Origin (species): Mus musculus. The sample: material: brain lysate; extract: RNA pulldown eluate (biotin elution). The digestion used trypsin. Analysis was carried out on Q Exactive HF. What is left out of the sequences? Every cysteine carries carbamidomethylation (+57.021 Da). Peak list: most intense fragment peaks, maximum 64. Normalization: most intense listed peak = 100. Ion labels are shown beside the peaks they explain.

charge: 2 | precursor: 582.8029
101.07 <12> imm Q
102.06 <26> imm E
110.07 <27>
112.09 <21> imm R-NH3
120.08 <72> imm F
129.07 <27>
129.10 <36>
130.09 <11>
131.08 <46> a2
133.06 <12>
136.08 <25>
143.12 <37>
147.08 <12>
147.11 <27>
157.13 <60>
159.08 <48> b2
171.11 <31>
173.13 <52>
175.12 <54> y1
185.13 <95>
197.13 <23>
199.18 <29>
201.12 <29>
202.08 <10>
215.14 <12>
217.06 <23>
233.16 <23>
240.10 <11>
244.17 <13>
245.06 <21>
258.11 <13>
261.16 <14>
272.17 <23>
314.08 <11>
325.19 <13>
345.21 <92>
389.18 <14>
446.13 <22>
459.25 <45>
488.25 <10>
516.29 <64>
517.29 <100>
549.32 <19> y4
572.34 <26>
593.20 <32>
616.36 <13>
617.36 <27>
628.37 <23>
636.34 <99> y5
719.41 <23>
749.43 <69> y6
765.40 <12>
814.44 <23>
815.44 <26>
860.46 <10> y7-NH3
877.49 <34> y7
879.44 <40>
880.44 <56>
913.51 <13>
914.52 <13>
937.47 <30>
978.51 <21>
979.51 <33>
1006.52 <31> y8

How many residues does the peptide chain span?
The peptide has 10 residues.

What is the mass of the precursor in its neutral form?
In daltons, 1163.591, from (m/z − 1.00728) × 2.

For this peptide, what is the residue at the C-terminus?
R, arginine.

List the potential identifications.
SAEQLSNFLR (prob. 0.99)

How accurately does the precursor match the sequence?
With a calculated m/z of 582.8040, the error comes to -1.9 ppm.

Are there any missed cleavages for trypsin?
None present.